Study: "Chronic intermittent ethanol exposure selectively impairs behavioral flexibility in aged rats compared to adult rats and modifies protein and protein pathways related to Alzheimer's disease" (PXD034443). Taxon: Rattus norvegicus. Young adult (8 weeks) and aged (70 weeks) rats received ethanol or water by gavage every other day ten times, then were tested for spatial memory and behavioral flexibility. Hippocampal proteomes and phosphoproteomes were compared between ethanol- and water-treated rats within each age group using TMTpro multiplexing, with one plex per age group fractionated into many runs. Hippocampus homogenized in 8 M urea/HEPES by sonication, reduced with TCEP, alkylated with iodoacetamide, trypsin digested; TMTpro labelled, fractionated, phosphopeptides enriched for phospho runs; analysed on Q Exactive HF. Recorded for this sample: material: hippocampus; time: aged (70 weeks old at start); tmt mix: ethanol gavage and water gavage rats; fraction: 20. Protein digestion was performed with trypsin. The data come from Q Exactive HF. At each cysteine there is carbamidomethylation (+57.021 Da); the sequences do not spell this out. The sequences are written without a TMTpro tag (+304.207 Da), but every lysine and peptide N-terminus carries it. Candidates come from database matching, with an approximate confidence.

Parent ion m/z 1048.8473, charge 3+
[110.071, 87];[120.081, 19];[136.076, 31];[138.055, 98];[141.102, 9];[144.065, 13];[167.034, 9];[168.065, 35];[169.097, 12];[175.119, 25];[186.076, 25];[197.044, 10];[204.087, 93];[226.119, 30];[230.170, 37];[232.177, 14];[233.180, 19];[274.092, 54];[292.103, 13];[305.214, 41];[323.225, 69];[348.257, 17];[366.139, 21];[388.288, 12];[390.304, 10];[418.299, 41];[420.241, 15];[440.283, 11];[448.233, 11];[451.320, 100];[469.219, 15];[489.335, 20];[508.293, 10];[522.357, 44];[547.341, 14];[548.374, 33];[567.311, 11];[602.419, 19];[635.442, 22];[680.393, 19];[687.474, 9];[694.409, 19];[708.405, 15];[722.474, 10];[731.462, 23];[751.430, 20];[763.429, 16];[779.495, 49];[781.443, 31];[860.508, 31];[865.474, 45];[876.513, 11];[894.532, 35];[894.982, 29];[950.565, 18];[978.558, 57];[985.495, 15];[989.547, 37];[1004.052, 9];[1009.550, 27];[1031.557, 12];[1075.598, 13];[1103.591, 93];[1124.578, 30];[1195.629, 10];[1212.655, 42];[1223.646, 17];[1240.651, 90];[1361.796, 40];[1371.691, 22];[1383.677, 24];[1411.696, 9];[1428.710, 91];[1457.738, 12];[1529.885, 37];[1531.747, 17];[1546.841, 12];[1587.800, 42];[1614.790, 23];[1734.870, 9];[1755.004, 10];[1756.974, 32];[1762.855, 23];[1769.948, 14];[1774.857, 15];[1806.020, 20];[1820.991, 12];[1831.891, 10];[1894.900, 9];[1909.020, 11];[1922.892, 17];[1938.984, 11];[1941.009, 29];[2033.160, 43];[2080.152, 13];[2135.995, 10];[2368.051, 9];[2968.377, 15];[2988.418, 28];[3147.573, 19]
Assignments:
  451.32 y1
  1103.59 b7
  1428.71 b10
  1240.65 b8
  110.07 Imm-H
  779.50 y5
  522.36 y2
  1212.66 a8
  305.21 intact tag
  418.30 b1
  989.55 b6
  860.51 b5
  1124.58 y8
  1009.55 y7
  1383.68 y10
  731.46 b4
  1614.79 b11
  635.44 y3
  1371.69 b9
  489.34 b2
  120.08 Imm-F
  602.42 b3
  1223.65 y9
  1075.60 a7
  876.51 y6-H2O
  722.47 y4
  390.30 a1
  2136.00 b15
  1411.70 b10-NH3
Proposed peptide: LALEEENHMGWFCVDDDGSLAK
Match confidence: very strong
Runners-up: none in contention
Molecular formula: C125[13C]14H212N30[15N]4O44S2
Calculated mass: 3143.5189 Da
Precursor mass error: +0.4 ppm
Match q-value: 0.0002